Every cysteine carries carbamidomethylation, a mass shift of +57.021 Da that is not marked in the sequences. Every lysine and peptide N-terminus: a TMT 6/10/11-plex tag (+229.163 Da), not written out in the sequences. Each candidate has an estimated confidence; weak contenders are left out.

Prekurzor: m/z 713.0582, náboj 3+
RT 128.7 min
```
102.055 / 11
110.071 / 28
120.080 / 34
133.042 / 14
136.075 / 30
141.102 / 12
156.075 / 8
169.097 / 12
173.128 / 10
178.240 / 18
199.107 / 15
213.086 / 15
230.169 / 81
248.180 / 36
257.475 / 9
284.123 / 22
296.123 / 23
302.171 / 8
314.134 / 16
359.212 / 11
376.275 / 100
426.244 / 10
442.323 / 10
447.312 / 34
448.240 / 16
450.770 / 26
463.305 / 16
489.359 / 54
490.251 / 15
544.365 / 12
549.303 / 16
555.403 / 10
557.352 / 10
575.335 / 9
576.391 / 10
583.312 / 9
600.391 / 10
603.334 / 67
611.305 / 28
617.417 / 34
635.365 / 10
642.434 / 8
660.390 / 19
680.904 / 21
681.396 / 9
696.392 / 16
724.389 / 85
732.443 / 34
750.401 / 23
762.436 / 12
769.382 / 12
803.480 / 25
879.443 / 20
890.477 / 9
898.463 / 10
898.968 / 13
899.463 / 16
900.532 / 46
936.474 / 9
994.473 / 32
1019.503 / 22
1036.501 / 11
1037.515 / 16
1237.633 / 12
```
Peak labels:
136.075  immonium Y
230.169  intact tag
284.123  PAD internal
296.123  PDT-H2O internal
302.171  TLS internal
314.134  PDT internal
376.275  y1
448.240  b2
450.770  y6++
489.359  y2
583.312  a3
600.391  y3-NH3
611.305  b3
617.417  y3
660.390  b4-CH4SO
696.392  a4
724.389  b4
732.443  y4
803.480  y5
900.532  y6
936.474  b6
1019.503  b7-H2O
1037.515  b7
1237.633  b9
Ranked matches: {"AM(+15.99)YLPDTLSPADQLK": "99%"}
Modified residues: oxidation on M2 | Precursor mass error: -0.7 ppm | Bond coverage: 11 of 14 | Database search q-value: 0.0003 | Protein: Mitochondrial proton/calcium exchanger protein (LETM1, A0ABI7YK53) | Location: 419-433 | Precursor neutral mass: 2136.153 Da

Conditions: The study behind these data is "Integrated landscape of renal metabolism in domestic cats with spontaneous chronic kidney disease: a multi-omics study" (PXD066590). Origin (species): Felis catus. The sample: material: kidney cortex. For digestion, trypsin was used. Instrument | Orbitrap Fusion Lumos.